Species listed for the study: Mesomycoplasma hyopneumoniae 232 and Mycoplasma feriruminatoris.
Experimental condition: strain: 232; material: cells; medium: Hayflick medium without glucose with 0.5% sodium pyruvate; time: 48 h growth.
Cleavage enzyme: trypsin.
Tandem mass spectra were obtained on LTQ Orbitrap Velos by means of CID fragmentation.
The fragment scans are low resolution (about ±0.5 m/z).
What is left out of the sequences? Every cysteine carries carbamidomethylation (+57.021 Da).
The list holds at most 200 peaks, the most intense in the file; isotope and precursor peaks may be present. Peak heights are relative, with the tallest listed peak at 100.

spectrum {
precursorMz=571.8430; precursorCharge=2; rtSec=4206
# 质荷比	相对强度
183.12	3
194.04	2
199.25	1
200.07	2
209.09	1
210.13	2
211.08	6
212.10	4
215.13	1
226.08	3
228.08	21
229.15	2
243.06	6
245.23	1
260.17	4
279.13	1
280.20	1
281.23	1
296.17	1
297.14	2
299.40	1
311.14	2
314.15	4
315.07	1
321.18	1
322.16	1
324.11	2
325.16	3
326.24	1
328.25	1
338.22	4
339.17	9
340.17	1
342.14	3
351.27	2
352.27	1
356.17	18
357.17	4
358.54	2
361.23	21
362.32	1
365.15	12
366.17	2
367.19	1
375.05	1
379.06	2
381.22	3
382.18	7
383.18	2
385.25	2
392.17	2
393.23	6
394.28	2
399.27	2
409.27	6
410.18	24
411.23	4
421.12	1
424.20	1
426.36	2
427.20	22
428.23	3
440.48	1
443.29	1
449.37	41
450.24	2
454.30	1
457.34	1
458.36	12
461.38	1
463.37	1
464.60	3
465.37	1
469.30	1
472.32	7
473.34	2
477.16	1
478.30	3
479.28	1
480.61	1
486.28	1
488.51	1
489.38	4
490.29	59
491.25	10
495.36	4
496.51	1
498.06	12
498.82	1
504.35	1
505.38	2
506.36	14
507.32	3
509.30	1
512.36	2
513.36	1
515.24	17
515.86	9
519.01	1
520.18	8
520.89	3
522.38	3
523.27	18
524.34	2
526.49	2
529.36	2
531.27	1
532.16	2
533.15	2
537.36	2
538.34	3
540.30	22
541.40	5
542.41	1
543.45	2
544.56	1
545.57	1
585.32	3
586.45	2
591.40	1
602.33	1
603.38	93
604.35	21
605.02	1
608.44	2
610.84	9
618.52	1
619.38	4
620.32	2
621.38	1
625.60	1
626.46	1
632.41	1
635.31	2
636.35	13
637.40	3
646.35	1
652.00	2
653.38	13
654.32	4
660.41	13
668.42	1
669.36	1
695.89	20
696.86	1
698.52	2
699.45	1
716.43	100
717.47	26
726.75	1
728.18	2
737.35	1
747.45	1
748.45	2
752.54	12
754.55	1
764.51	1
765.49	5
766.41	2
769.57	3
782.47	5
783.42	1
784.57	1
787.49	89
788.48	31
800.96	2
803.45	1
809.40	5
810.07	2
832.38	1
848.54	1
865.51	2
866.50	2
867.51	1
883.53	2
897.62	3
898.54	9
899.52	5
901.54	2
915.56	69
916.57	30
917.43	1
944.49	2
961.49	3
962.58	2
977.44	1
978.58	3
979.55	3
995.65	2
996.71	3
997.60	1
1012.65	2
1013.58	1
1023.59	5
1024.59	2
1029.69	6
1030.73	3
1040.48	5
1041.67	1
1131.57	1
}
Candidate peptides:
1. LNQALLETLK: very strong, 99%
Monoisotopic mass: 1141.6707 Da
Error: +0.7 ppm
Explained intensity: 72%
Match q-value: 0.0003
Organism: Mesomycoplasma hyopneumoniae
Assigned peaks:
y2	260.17
y3	361.23
y4	490.29
y5	603.38
y6	716.43
y7	787.49
y8	915.56
y8²⁺	458.36
y9²⁺	515.24
b2	228.08
b3	356.17
b4	427.20
b5	540.30
b6	653.38
b7	782.47
b8	883.53
b9	996.71
y4-H2O	472.32
y5-H2O	585.32
y6-H2O	698.52
y8-H2O	897.62
y8-NH3	898.54
y8-H2O²⁺	449.37
y9-H2O²⁺	506.36
b2-NH3	211.08
b3-H2O	338.22
b3-NH3	339.17
b4-H2O	409.27
b4-NH3	410.18
b5-H2O	522.38
b5-NH3	523.27
b6-NH3	636.35
b7-NH3	765.49
b8-NH3	866.50
b9-H2O	978.58
b9-NH3	979.55
a4	399.27
b3 13C	357.17
y3 13C	362.32
b4-NH3 13C	411.23
b4 13C	428.23
y4 13C	491.25
b5-NH3 13C	524.34
b5 13C	541.40
y5 13C	604.35
b6-NH3 13C	637.40
b6 13C	654.32
y6-H2O 13C	699.45
y6 13C	717.47
b7-NH3 13C	766.41
b7 13C	783.42
y7 13C	788.48
b8-NH3 13C	867.51
y8-NH3 13C	899.52
y8 13C	916.57
b9 13C	997.60